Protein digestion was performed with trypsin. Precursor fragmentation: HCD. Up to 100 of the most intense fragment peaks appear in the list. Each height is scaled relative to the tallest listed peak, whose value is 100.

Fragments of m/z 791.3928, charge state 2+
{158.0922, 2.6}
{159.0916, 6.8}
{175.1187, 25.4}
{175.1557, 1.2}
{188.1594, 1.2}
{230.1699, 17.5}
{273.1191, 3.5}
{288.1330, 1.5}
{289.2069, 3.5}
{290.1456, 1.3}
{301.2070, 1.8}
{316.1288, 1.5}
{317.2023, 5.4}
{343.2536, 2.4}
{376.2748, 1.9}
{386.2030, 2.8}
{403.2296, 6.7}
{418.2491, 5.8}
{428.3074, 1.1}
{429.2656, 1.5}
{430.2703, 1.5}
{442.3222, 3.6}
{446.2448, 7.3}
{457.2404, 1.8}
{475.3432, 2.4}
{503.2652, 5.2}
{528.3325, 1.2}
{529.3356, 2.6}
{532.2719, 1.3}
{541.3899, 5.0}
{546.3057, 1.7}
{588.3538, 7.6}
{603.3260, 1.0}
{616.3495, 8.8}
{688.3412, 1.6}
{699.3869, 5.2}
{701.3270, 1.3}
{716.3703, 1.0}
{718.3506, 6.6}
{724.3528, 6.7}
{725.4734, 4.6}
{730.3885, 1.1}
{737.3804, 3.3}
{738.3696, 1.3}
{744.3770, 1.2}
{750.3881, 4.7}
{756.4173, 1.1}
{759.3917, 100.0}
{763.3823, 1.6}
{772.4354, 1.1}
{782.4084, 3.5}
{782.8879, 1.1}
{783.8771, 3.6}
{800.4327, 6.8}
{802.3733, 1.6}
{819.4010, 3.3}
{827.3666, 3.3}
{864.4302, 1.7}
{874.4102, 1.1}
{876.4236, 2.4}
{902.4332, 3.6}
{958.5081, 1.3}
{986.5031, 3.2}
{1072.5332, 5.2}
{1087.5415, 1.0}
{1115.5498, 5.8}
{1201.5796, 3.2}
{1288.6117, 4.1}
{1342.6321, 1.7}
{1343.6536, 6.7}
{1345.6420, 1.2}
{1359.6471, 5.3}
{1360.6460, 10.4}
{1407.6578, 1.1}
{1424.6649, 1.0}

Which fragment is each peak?
175.1187: y(1); 290.1456: y(2); 403.2296: y(3); 532.2719: y(4); 718.3506: y(5); 819.4010: y(6); 317.2023: b(1); 446.2448: b(2); 503.2652: b(3); 616.3495: b(4); 763.3823: b(5); 864.4302: b(6); 1407.6578: b(10); 158.0922: y(1)-NH3; 273.1191: y(2)-NH3; 386.2030: y(3)-NH3; 701.3270: y(5)-NH3; 802.3733: y(6)-NH3; 902.4332: y(7)-CH4SO; 1201.5796: y(10)-CH4SO; 699.3869: b(5)-CH4SO; 800.4327: b(6)-CH4SO; 1115.5498: b(8)-CH4SO; 289.2069: a(1); 418.2491: a(2); 588.3538: a(4); 759.3917: p-CH4SO++; 159.0916: imm(W); 230.1699: tag ion

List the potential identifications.
  [TMT6plex]-SEGLM[Oxidation]TWELDR, probability 99%

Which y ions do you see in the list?
y1, y2, y3, y4, y5 and y6.

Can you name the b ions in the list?
b1, b2, b3, b4, b5, b6 and b10.

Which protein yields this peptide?
GPI-anchor transamidase component PIGS (PIGS, Q96S52, Homo sapiens), residues 415 to 425 (shared; other genes: 1).

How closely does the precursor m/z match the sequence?
With a calculated m/z of 791.3927, the error comes to +0.2 ppm.